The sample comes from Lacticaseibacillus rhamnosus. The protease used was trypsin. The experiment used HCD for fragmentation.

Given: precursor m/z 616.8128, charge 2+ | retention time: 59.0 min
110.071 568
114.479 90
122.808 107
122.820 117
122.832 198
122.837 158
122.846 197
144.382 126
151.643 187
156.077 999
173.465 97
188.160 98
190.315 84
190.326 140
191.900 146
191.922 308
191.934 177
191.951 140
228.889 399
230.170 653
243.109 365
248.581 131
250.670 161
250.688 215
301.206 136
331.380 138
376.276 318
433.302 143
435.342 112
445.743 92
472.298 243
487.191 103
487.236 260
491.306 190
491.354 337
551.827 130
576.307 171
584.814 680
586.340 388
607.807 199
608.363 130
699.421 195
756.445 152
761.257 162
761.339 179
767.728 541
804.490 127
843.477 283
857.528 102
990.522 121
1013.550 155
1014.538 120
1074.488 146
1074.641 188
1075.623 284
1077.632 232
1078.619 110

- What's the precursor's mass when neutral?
  Computed: 1231.611 Da. Method: (m/z − 1.00728) × 2.

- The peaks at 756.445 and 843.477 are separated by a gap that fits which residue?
  The distance between the peaks is 87.032, which fits the residue mass of serine (S), 87.032.

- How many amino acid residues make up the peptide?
  A total of 9 residues.

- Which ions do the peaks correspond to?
    156.077 y1
  243.109 y2
  472.298 b2
  586.340 b3
  699.421 b4
  756.445 b5
  843.477 b6
  990.522 b7
  1013.550 b8-CH4SO
  584.814 parent-CH4SO++
  607.807 parent-H2O++
  110.071 H immonium
  230.170 tag ion

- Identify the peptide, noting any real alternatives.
  (+229.16)-ELNIGSM(+15.99)SH
Est. probability: 99%